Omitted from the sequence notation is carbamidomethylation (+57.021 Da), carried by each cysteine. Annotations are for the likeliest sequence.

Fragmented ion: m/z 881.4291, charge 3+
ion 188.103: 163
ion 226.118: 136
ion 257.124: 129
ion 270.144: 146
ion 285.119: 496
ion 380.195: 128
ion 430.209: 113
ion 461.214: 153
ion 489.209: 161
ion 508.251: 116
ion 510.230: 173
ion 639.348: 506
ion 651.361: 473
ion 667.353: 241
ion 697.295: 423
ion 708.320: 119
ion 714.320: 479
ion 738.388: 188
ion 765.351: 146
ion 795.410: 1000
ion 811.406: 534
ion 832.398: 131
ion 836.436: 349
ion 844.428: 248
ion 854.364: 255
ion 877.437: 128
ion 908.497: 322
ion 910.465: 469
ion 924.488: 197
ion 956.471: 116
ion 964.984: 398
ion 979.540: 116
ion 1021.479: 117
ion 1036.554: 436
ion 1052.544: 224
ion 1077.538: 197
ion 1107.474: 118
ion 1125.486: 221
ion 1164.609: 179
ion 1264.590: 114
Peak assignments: 651.36 y7, 738.39 y8 +S, 795.41 y9 +G, 908.50 y10 +I, 979.54 y11 +A, 1036.55 y12 +G, 1164.61 y13 +Q, 844.43 y19++, 964.98 y22++ +PGS, 1077.54 y25++ +PGA, 489.21 b5, 714.32 b8 +PGA, 1125.49 b13, 956.47 y22-NH3++, 697.30 b8-NH3, 1107.47 b13-H2O, 461.21 a5, 226.12 internal PGA, 257.12 internal QQ, 285.12 internal P[+15.9949]GN, 380.20 internal PGAPG, 510.23 internal P[+15.9949]GNPGA
What it could be:
* GFP[+15.9949]GNPGAPGSP[+15.9949]GPAGQQGAIGSPGPAGPR (confidence 0.20)
* GFP[+15.9949]GNPGAP[+15.9949]GSPGPAGQQGAIGSPGPAGPR (confidence 0.15)
Positional isomers that this scan does not fully resolve.

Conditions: Derived from Homo sapiens. Sample details: material: dermis (de-epithelialized skin); extract: 4 M guanidine hydrochloride (integral ECM fraction). Enzyme used for proteolysis: trypsin. Run on Q Exactive.